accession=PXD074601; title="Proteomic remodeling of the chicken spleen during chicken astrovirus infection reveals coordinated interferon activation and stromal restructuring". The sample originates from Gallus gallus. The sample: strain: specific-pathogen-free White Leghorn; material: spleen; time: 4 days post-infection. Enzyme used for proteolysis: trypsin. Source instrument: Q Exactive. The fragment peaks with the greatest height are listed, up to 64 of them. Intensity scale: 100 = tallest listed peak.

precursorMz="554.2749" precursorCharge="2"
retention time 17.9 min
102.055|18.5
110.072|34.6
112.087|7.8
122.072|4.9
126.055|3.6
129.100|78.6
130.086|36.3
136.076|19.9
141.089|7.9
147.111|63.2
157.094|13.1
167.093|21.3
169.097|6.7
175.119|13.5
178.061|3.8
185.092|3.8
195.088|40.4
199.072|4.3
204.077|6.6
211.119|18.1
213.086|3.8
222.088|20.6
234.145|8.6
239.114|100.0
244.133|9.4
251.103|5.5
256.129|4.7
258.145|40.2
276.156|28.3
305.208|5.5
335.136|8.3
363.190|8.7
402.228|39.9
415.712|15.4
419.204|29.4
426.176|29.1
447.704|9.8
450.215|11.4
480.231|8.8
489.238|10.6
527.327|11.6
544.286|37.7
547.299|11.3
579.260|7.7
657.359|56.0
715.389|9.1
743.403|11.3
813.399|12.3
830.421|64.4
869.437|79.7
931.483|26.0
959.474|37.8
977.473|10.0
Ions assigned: 110.072 immonium H | 130.086 y1-NH3 | 147.111 y1 | 211.119 a2 | 234.145 y2 | 239.114 b2 | 256.129 internal PSA | 657.359 y7 | 869.437 y9
Candidate: THPDPSAPASK
Reliability: 99%
Chemical formula: C47H74N14O17 | Theoretical neutral mass: 1106.5356 Da | Precursor mass error: -0.4 ppm | Explained intensity: 34% | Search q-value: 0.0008 | Protein match: Medium-chain specific acyl-CoA dehydrogenase, mitochondrial (LOC121108947, A0A8V0X6C0) | Organism: Gallus gallus | Neutral mass: 1106.535 Da | Residues the ladder does not order: T1-H2, P3-D4, P5-A9